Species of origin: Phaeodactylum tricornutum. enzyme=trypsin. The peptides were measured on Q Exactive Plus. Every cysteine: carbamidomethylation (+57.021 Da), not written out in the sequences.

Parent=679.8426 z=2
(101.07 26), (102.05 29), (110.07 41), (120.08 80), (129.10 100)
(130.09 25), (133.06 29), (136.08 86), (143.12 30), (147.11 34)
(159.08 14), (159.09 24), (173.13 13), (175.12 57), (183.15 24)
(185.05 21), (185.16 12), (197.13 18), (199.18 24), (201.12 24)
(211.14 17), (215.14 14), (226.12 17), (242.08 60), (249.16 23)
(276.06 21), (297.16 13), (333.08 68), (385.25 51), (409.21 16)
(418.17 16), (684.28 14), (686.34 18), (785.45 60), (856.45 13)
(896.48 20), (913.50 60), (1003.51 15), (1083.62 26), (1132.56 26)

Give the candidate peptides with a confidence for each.
DCGLQGTLEPLR
Confidence in the match: secure

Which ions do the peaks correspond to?
101.07 is imm(Q); 102.05 is imm(E); 175.12 is y(1); 276.06 is b(2); 333.08 is b(3); 385.25 is y(3); 785.45 is y(7); 896.48 is y(8)-NH3; 913.50 is y(8); 1083.62 is y(10)

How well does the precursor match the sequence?
We calculate m/z 679.8403, so the error is +3.4 ppm.